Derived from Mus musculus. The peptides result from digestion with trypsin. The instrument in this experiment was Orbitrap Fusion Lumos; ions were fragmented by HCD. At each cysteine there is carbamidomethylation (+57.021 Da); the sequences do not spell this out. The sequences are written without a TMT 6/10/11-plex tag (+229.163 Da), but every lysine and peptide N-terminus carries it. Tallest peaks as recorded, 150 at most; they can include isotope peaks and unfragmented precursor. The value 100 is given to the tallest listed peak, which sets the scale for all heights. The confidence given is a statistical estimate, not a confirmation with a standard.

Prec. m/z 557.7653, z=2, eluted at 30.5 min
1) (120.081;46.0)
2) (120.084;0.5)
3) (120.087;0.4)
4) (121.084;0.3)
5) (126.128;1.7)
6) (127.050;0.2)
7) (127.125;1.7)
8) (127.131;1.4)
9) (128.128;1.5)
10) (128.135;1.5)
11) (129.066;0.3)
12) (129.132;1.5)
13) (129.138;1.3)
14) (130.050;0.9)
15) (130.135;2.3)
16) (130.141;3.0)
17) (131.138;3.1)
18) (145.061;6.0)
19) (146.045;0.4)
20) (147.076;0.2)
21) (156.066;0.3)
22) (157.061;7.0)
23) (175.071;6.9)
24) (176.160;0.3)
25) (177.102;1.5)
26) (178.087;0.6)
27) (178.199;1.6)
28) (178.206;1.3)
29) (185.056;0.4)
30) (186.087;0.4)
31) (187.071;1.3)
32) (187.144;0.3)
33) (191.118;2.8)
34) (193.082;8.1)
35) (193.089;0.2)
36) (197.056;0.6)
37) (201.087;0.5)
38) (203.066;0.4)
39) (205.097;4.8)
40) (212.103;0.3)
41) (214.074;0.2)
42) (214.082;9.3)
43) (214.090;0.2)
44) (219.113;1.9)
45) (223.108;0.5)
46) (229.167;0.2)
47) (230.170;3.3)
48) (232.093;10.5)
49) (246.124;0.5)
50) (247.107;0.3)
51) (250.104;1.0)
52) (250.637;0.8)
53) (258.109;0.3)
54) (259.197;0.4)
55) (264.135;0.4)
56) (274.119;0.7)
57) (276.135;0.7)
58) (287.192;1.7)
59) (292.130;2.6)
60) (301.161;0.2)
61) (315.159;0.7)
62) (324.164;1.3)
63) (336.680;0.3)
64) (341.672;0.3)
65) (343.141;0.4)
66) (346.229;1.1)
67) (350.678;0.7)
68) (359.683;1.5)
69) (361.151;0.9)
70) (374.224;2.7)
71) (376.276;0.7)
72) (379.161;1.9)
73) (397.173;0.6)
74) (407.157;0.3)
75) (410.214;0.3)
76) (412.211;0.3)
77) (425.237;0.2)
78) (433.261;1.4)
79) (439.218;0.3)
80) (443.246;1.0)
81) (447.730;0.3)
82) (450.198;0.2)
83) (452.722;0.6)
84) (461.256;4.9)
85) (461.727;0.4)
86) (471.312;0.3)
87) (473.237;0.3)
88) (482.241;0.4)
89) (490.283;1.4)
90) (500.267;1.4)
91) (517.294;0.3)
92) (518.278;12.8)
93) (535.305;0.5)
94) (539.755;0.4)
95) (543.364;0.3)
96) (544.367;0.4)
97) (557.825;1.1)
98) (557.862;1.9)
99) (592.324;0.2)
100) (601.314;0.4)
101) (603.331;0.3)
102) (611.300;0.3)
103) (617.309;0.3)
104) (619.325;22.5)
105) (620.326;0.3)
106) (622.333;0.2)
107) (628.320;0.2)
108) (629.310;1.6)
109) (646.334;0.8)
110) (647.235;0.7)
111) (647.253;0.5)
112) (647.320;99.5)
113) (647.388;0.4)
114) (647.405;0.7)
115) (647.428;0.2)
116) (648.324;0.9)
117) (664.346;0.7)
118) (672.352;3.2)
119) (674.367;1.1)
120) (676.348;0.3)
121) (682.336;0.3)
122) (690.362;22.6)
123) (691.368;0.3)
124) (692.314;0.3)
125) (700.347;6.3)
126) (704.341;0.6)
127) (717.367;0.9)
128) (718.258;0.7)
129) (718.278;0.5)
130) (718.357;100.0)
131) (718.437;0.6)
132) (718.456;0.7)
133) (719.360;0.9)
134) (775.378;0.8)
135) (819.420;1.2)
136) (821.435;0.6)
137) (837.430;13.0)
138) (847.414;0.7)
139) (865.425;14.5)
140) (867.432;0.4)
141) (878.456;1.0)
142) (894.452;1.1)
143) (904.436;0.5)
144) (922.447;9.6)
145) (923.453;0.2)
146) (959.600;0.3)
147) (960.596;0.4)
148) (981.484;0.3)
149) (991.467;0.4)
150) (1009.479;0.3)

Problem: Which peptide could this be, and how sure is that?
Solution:
1. GSSGEAFGSS | 0.99

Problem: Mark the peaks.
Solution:
- 120.08: imm F
- 121.08: imm F iso1
- 126.13: tag reporter
- 127.05: internal SG-H2O
- 127.13: tag reporter
- 127.13: tag reporter
- 128.13: tag reporter
- 128.14: tag reporter
- 129.13: tag reporter
- 129.14: tag reporter
- 130.14: tag reporter
- 130.14: tag reporter
- 131.14: tag reporter
- 145.06: internal SG
- 175.07: y2-H2O
- 177.10: internal FG-CO
- 187.07: internal GE
- 191.12: internal AF-CO
- 193.08: y2
- 201.09: internal EA
- 205.10: internal FG
- 219.11: internal AF
- 230.17: cleaved tag
- 232.09: y3-H2O
- 250.10: y3
- 258.11: internal GEA
- 259.20: a1
- 274.12: internal FGS-H2O
- 276.14: internal AFG
- 287.19: b1
- 292.13: internal FGS
- 346.23: a2
- 374.22: b2
- 379.16: y4-H2O
- 397.17: y4
- 433.26: a3
- 443.25: b3-H2O
- 450.20: y5-H2O
- 461.26: b3
- 490.28: a4
- 500.27: b4-H2O
- 518.28: b4
- 619.33: a5
- 620.33: a5 iso1
- 629.31: b5-H2O
- 647.32: b5
- 690.36: a6
- 691.37: a6 iso1
- 700.35: b6-H2O
- 718.36: b6
- 719.36: b6 iso1
- 837.43: a7
- 847.41: b7-H2O
- 865.43: b7
- 894.45: a8
- 904.44: b8-H2O
- 922.45: b8
- 923.45: b8 iso1
- 981.48: a9
- 991.47: b9-H2O
- 1009.48: b9

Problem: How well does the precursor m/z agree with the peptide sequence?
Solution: The calculated m/z equals 557.7643; accordingly, the error equals +1.7 ppm.

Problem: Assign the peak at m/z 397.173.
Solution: You are looking at y4 at m/z 397.173, which corresponds to the last 4 residues (FGSS), charge 1+.

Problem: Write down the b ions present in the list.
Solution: b1, b2, b3, b4, b5, b6, b7, b8 and b9.

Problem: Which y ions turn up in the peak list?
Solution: y2, y3 and y4.